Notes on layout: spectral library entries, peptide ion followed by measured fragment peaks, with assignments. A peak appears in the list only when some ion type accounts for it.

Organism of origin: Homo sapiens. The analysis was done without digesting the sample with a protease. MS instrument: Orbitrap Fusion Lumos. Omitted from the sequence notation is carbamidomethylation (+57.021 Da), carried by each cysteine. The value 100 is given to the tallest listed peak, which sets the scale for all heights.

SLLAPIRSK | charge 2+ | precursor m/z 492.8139
```text
129.102[20] = y1-18,
147.113[1] = y1,
157.133[2] = internal LA-28,
173.128[34] = a2,
185.128[4] = internal LA,
201.123[32] = b2,
314.206[25] = b3,
336.212[5] = y6^2,
385.244[5] = b4,
600.382[100] = y5,
671.419[56] = y6,
784.503[75] = y7,
897.585[6] = y8,
984.615[35] = precursor
```
Confidence in the match: highly likely, 90%

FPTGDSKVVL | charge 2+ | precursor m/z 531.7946
```text
120.081[12] = F immonium,
132.102[5] = y1,
171.112[3] = internal PT-28,
171.148[2] = internal VV-28,
199.107[5] = internal PT,
199.143[4] = internal VV,
217.133[12] = a2,
231.170[11] = y2,
245.128[12] = b2,
346.175[3] = b3,
367.178[2] = b7^2,
400.728[2] = y8-18^2,
457.243[2] = b9-18^2,
518.224[2] = b5,
586.282[4] = internal PTGDSK,
717.412[11] = y7,
733.350[18] = b7,
800.452[3] = y8-18,
804.422[5] = a8,
814.407[12] = b8-18,
818.461[31] = y8,
832.419[34] = b8,
903.490[29] = a9,
915.511[100] = y9,
931.486[25] = b9,
1062.580[57] = precursor
```
Confidence in the match: almost certain, 99%

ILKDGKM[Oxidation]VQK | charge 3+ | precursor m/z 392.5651
```text
129.102[100] = y1-18,
130.086[11] = y1-17,
147.113[17] = y1,
199.180[13] = a2,
257.161[3] = y2-18,
258.144[5] = y2-17,
275.171[3] = y2,
353.698[4] = y6^2,
374.239[3] = y3,
457.276[3] = y4-64,
466.255[2] = y8-18^2,
470.298[3] = b4,
521.273[3] = y4,
642.394[5] = y6-64,
706.391[7] = y6,
757.419[24] = y7-64,
803.409[4] = y7-18,
804.397[4] = y7-17,
821.418[31] = y7,
885.517[18] = y8-64,
932.485[8] = y8-17,
949.516[36] = y8,
998.599[22] = y9-64,
1062.595[29] = y9,
1175.686[25] = precursor
```
Confidence in the match: almost certain, 99%

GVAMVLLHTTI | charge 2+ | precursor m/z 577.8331
```text
129.102[16] = a2,
157.097[5] = b2,
458.242[6] = b5,
464.271[2] = y8^2,
549.320[1] = y10^2,
571.324[4] = b6,
584.337[2] = y5,
684.411[4] = b7,
697.425[2] = y6,
927.537[4] = y8,
998.570[33] = y9,
1154.656[100] = precursor
```
Confidence in the match: almost certain, 99%